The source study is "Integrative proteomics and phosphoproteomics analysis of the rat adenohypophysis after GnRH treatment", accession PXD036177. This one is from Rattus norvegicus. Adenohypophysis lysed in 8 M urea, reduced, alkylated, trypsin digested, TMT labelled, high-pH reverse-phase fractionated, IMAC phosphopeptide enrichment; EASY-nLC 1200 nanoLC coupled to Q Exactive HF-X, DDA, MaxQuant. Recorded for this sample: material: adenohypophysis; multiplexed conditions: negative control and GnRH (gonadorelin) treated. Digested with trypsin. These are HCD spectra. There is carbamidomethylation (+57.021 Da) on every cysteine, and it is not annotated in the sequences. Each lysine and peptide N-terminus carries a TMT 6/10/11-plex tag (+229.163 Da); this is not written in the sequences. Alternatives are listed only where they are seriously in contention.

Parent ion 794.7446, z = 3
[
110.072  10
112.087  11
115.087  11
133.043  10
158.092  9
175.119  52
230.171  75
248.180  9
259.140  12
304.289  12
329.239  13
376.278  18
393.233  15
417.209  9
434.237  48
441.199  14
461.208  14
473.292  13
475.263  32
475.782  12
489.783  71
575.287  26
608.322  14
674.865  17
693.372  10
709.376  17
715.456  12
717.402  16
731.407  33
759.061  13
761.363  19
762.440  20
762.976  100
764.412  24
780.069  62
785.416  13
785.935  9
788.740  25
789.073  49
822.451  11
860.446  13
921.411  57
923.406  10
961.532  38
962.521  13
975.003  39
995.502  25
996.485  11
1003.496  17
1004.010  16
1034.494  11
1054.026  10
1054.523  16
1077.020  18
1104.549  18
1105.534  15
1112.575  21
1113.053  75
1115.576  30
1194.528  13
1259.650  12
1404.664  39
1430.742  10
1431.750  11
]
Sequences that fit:
1. YSQTLRPICLPCTEGTTR, very strong, 99%
Precursor mass error: +3.6 ppm; Neutral mass: 2381.212 Da
Ions assigned: 112.087 (Imm-R-NH3) | 133.043 (Imm-C(cam)) | 158.092 (y1-NH3) | 175.119 (y1) | 230.171 (tag ion) | 259.140 (y2-NH3) | 393.233 (b1) | 417.209 (y4-NH3) | 434.237 (y4) | 461.208 (y8^2) | 489.783 (b6^2) | 608.322 (b3) | 674.865 (b9^2) | 709.376 (b4) | 731.407 (b10^2) | 788.740 (parent-H2O^3) | 789.073 (parent-NH3^3) | 822.451 (b5) | 921.411 (y8) | 961.532 (b6-NH3) | 975.003 (b14^2) | 995.502 (y17^2) | 1003.496 (b15^2) | 1034.494 (y9) | 1054.026 (b16^2) | 1054.523 (b16^2+i) | 1104.549 (b17^2) | 1194.528 (y10) | 1404.664 (y12)